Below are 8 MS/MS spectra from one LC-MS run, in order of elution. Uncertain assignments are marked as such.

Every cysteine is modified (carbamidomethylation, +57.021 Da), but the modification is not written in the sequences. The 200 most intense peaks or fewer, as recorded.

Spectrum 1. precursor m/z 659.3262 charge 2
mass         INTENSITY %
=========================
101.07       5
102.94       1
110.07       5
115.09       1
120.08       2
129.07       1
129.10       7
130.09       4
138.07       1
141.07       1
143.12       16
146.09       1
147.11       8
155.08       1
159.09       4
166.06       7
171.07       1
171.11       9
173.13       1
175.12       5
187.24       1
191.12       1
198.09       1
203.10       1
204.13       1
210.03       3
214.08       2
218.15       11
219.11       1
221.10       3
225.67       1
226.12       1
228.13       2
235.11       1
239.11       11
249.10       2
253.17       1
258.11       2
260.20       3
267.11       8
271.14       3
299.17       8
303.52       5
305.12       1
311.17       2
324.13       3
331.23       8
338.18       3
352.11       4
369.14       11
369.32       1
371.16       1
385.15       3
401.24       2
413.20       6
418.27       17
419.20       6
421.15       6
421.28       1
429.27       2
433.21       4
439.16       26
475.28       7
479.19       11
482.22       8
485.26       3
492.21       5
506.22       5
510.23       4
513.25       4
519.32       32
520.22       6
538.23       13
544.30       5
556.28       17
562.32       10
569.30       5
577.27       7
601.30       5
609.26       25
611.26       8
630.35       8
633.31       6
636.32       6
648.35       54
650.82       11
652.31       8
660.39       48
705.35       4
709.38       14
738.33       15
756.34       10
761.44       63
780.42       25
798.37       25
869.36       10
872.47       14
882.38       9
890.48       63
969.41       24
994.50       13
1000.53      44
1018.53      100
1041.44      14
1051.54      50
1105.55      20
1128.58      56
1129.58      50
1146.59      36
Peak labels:
147.11: y1 +K
260.20: y2 +I
331.23: y3 +A
418.27: y4 +S
475.28: y5 +G
562.32: y6 +S
709.38: y7 +F
780.42: y8 +A
1051.54: y11 +GDV
166.06: b1 +(fo)-H
267.11: b2 +T
324.13: b3 +G
439.16: b4 +D
538.23: b5 +V
609.26: b6 +A
756.34: b7 +F
129.10: y1-18
130.09: y1-17
401.24: y4-17
544.30: y6-18
249.10: b2-18
421.15: b4-18
882.38: b9-18
969.41: b10-18
577.27: b12-18^2
138.07: a1
239.11: a2
510.23: a5
650.82: precursor-17^2
433.21: DVAF internal
110.07: immonium H
120.08: immonium F
Potential peptides: {"(fo)-HTGDVAFSGSAIK": 0.85}
Source protein: Plasma membrane ATPase (PMA2, Q93Z22); Measured neutral mass: 1316.638 Da; Residues the ladder does not order: none

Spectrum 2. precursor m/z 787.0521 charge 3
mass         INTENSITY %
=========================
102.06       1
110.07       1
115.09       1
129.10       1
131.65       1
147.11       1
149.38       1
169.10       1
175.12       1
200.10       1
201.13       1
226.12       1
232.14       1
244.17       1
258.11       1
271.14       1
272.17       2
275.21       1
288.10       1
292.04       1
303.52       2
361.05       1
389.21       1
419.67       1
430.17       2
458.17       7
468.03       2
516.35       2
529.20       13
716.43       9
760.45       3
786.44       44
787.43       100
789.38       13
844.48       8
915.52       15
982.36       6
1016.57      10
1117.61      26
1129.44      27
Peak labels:
147.11: y1 +K
275.21: y2 +K
516.35: y4 +QL
716.43: y6 +AE
844.48: y7 +Q
915.52: y8 +A
1016.57: y9 +T
1117.61: y10 +T
458.17: b3 +(fo)-EYH
529.20: b4 +A
1129.44: b10
129.10: y1-18
419.67: b7-18^2
430.17: a3
169.10: AP internal
200.10: AQ internal
102.06: immonium E
110.07: immonium H
Potential peptides: {"(fo)-EYHAPTEGSELTTAQAEQLKK": 0.85}
Source protein: V-type proton ATPase subunit C (CHLRE_06g250250v5, A8HYU2); Measured neutral mass: 2358.134 Da; Residues the ladder does not order: E1-H3, P5-E10, A16-E17, Q18-L19

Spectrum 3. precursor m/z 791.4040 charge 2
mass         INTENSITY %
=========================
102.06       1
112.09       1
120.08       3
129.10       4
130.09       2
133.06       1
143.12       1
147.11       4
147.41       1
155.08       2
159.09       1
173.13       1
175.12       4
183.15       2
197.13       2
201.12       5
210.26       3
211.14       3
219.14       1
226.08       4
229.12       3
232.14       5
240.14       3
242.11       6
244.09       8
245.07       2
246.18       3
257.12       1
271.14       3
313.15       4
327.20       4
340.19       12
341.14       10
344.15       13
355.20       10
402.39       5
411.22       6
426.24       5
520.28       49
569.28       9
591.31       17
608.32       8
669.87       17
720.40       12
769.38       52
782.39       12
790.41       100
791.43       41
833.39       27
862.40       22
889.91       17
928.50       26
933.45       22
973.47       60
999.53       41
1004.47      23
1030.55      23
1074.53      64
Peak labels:
147.11: y1 +K
246.18: y2 +V
720.40: y7
928.50: y9 +HA
999.53: y10 +A
669.87: y13^2 +PLE
244.09: b2 +(fo)-SQ
341.14: b3 +P
862.40: b8
933.45: b9 +A
1004.47: b10 +A
129.10: y1-18
130.09: y1-17
226.08: b2-18
313.15: a3
782.39: precursor-18^2
340.19: PLE internal
411.22: PLEA internal
102.06: immonium E
120.08: immonium F
Potential peptides: {"(fo)-SQPLEAHAAAFANVK": 0.90}
Source protein: Clathrin heavy chain (CHLRE_02g101400v5, A0A2K3E2B8); Measured neutral mass: 1580.793 Da; Residues the ladder does not order: S1-Q2, L4-E5, H7-A8, F11-N13

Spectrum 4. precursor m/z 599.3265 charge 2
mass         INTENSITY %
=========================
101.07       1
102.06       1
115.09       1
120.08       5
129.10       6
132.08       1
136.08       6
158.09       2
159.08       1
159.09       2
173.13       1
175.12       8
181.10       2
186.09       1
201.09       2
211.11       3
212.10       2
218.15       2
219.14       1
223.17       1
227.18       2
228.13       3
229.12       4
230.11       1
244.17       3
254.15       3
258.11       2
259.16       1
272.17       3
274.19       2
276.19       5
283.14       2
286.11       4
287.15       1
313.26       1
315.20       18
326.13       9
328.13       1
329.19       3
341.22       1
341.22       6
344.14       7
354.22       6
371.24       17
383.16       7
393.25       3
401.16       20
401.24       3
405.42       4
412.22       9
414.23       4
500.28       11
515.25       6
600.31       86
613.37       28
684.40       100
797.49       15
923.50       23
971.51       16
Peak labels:
175.12: y1 +R
274.19: y2 +V
371.24: y3 +P
500.28: y4 +E
613.37: y5 +I
684.40: y6 +A
797.49: y7 +L
229.12: b2 +(fo)-VT
344.14: b3 +D
401.16: b4 +G
158.09: y1-17
354.22: y3-17
211.11: b2-18
326.13: b3-18
383.16: b4-18
102.06: immonium E
Potential peptides: {"(fo)-VTDGLAIEPVR": 0.90}
Source protein: Putative NADH:ubiquinone oxidoreductase 39 kDa subunit (CHLRE_10g434450v5, Q6V506); Measured neutral mass: 1196.638 Da; Residues the ladder does not order: V1-T2

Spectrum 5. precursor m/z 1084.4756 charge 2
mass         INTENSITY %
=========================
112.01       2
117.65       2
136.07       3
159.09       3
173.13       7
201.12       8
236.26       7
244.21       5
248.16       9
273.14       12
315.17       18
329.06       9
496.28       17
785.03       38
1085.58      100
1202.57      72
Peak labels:
248.16: y2 +TK
496.28: y4 +FT
1202.57: y12
201.12: b2 +TV
315.17: b3 +N
173.13: a2
159.09: immonium W
Potential peptides: {"TVNWCDSTGGTSAAFDFTTK with an M+2 precursor": 0.90}
Source protein: Alpha-amylase (CHLRE_08g362450v5, A0A2K3DGK5); Measured neutral mass: 2166.937 Da (M+2 peak); Residues the ladder does not order: T1-V2, W4-T8, G9-D16, F17-T18, T19-K20

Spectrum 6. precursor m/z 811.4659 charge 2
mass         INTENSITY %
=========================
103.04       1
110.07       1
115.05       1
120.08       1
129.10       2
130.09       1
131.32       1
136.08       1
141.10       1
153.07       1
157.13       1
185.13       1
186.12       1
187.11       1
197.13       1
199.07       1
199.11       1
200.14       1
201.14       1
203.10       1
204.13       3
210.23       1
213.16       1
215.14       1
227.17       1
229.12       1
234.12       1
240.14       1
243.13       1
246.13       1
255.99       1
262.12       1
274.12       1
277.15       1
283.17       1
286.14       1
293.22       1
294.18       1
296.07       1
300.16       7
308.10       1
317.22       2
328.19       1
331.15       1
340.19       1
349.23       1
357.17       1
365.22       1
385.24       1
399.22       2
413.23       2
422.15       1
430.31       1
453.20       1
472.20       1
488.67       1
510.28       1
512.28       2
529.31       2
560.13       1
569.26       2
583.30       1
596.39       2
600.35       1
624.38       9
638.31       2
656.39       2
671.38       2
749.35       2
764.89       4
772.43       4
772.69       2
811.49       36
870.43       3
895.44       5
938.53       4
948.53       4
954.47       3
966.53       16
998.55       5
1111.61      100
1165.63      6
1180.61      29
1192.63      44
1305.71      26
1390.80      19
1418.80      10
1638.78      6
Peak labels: -
Potential peptides: unassigned
Measured neutral mass: 1620.917 Da

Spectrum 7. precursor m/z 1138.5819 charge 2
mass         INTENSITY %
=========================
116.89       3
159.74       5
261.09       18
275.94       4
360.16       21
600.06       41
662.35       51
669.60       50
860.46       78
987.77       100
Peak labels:
662.35: y6
860.46: y8 +PT
261.09: b2 +ME
360.16: b3 +V
Potential peptides: {"MEVVTPVSLGDSSLPTPAEAFK with an M+1 precursor": 0.60}
Measured neutral mass: 2275.149 Da (M+1 peak)

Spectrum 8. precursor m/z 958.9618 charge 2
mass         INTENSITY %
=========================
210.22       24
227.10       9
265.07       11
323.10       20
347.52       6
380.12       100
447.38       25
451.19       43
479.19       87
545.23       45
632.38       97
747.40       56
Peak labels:
632.38: y6
747.40: y7 +D
323.10: b4
380.12: b5 +G
479.19: b6 +V
451.19: a6
Potential peptides: {"GDAGGVVYPGGAFDPLGFAK with a sodium ion in place of a proton (+21.982 Da) (unlocalised)": 0.40}
Measured neutral mass: 1915.909 Da

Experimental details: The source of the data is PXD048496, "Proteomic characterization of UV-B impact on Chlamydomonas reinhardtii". Source organism: Chlamydomonas reinhardtii. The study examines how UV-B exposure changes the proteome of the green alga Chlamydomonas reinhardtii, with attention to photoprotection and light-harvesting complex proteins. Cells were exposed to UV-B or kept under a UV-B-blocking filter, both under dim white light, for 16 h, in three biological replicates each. Digestion was done with trypsin. Acquired on Q Exactive HF.